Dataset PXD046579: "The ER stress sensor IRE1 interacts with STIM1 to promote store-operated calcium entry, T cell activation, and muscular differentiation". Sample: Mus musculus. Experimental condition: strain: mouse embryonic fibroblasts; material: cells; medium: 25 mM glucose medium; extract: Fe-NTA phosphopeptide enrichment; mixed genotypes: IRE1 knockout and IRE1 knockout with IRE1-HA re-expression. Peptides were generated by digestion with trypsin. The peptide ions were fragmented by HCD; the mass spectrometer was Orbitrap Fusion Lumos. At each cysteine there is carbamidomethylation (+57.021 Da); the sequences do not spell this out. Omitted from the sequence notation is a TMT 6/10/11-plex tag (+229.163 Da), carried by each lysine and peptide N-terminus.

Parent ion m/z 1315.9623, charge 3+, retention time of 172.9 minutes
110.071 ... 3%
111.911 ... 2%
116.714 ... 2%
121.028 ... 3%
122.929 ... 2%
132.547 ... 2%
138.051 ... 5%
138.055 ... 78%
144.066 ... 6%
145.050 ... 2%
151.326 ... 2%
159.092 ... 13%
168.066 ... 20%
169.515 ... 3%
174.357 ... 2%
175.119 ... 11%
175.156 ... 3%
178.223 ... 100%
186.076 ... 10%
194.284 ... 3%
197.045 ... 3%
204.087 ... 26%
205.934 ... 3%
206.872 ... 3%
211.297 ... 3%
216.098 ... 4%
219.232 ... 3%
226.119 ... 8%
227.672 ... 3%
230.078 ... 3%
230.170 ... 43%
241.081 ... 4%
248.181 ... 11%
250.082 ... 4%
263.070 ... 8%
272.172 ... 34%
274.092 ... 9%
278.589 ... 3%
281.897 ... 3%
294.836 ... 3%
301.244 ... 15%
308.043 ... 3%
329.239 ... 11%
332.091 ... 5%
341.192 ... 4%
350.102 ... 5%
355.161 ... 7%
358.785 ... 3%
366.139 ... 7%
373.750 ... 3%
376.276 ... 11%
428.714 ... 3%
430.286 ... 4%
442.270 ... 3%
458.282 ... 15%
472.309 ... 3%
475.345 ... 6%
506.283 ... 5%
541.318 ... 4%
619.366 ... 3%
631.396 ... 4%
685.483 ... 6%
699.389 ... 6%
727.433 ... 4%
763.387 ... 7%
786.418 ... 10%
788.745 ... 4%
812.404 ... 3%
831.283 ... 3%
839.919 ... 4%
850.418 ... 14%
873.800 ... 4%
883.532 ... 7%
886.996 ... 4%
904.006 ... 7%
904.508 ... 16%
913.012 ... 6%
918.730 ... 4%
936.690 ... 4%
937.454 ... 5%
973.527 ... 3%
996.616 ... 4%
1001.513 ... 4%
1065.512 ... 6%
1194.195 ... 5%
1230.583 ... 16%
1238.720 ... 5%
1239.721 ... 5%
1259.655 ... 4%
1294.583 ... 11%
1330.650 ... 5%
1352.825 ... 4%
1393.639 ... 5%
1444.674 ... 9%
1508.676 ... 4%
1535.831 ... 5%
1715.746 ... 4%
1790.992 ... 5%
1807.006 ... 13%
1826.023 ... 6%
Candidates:
  VEM(ox)GTSSQNDVDM(ox)SWIPQETLNQINKAS(ph)PR (firm, 99%)
Modified residues: oxidation on M3, oxidation on M13 and phosphorylation on S28
Molecular formula: C157[13C]8H268N43[15N]2O60PS2
Calculated monoisotopic mass: 3944.8691 Da
Matched intensity: 38%
Source protein: Translocon-associated protein subunit alpha (Ssr1, Q9CY50)
Precursor neutral mass: 3944.865 Da
Order not fixed by the main ion series: M3-T5, N9-D10, M13-S28
Assigned peaks: [(159.092, "W immonium"), (175.119, "y1"), (230.170, "tag ion"), (272.172, "y2"), (301.244, "a1"), (329.239, "b1"), (332.091, "internal-DM(ox)S-H2O"), (341.192, "y3-H3PO4"), (350.102, "internal-DM(ox)S"), (355.161, "internal-PQE"), (430.286, "a2"), (442.270, "y6-H3PO4²⁺"), (458.282, "b2"), (541.318, "b3-CH4SO"), (699.389, "b5-CH4SO"), (763.387, "b5"), (786.418, "b6-CH4SO"), (850.418, "b6"), (883.532, "y6-H3PO4"), (904.006, "y14-H3PO4²⁺"), (937.454, "b7"), (996.616, "y7-H3PO4"), (1001.513, "b8-CH4SO"), (1065.512, "b8"), (1230.583, "b10-CH4SO"), (1238.720, "y9-H3PO4"), (1239.721, "y9-H3PO4 13C"), (1294.583, "b10"), (1393.639, "b11"), (1444.674, "b12-CH4SO"), (1508.676, "b12"), (1807.006, "y14-H3PO4")]